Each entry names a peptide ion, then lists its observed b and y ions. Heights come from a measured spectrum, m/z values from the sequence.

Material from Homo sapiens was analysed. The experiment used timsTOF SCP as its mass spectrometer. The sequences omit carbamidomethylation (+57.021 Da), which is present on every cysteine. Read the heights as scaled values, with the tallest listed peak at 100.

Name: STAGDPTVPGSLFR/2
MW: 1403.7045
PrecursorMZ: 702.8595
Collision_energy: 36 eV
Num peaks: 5
432.1725 100 b5
676.3777 57 y6
775.4461 61 y7
876.4938 84 y8
973.5466 64 y9

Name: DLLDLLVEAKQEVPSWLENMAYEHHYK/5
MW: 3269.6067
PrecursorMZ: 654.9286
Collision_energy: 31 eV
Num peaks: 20
310.1761 23 y2
342.2024 43 b3
447.2350 35 y3
457.2293 34 b4
474.2221 58 y7^2+
539.7424 28 y8^2+
570.3134 21 b5
584.2939 31 y4
596.7639 38 y9^2+
661.2852 49 y10^2+
683.3974 29 b6
713.3365 28 y5
717.8271 100 y11^2+
782.4658 31 b7
810.8668 45 y12^2+
854.3828 51 y13^2+
876.3999 17 y6
911.5084 9 b8
1016.9647 49 y16^2+
1078.4775 9 y8

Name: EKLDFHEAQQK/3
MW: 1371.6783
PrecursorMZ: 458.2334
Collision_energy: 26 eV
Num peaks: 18
275.1714 28 y2
302.1585 60 y5^2+
370.6879 82 y6^2+
371.2289 100 b3
385.6952 89 b6^2+
444.2221 68 y7^2+
474.2671 52 y4
485.7351 70 b8^2+
486.2558 75 b4
501.7356 7 y8^2+
549.7643 95 b9^2+
558.2776 72 y9^2+
603.3097 42 y5
622.3251 63 y10^2+
633.3243 40 b5
770.3832 60 b6
887.4370 8 y7
1002.4639 49 y8

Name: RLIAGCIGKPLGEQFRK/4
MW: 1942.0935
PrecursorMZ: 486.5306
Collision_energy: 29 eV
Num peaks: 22
303.2139 38 y2
354.1954 42 y5^2+
383.2765 36 b3
439.2481 11 y7^2+
450.2823 34 y3
454.3136 24 b4
487.7745 100 y8^2+
511.3351 44 b5
533.8131 25 b10^2+
551.8220 48 y9^2+
578.3409 27 y4
580.3328 39 y10^2+
618.8659 21 b12^2+
671.3657 33 b6
683.3872 17 b13^2+
707.3835 19 y5
764.4050 40 y6
784.4498 17 b7
841.4713 3 b8
877.4890 22 y7
974.5418 54 y8
1272.7423 3 y11

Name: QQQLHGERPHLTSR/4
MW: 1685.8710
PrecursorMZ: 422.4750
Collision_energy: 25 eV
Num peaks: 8
262.1510 7 y2
355.7008 31 y6^2+
363.1987 24 y3
433.7514 55 y7^2+
476.2827 21 y4
526.7834 100 y9^2+
595.3129 48 y10^2+
710.3944 22 y6

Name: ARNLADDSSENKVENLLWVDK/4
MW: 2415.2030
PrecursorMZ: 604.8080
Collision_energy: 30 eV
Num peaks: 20
262.1397 74 y2
321.1719 65 b6^2+
361.2082 70 y3
455.2725 86 b4
526.3096 60 b5
547.2875 48 y4
641.3365 95 b6
660.3715 66 y5
679.3774 87 y11^2+
756.3635 8 b7
765.3632 82 b14^2+
773.4556 57 y6
787.4147 100 y13^2+
822.3846 93 b15^2+
878.9266 49 b16^2+
887.4985 32 y7
888.4442 46 y15^2+
930.4276 34 b9
935.4687 67 b17^2+
945.9576 76 y16^2+

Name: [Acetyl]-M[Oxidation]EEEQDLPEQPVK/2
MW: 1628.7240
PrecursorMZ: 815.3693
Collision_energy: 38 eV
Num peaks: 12
343.2340 90 y3
448.1384 42 b3
577.1810 77 b4
697.3879 100 y6
705.2396 40 b5
810.4720 37 y7
820.2665 28 b6
925.4989 28 y8
933.3506 36 b7
1053.5575 33 y9
1182.6001 29 y10
1311.6427 38 y11

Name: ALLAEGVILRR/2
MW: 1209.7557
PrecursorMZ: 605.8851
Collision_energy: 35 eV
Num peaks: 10
298.2125 100 b3
369.2496 57 b4
444.3041 71 y3
557.3882 42 y4
713.4781 63 y6
767.4662 42 b8
842.5207 42 y7
913.5578 22 y8
1026.6418 58 y9
1036.6514 31 b10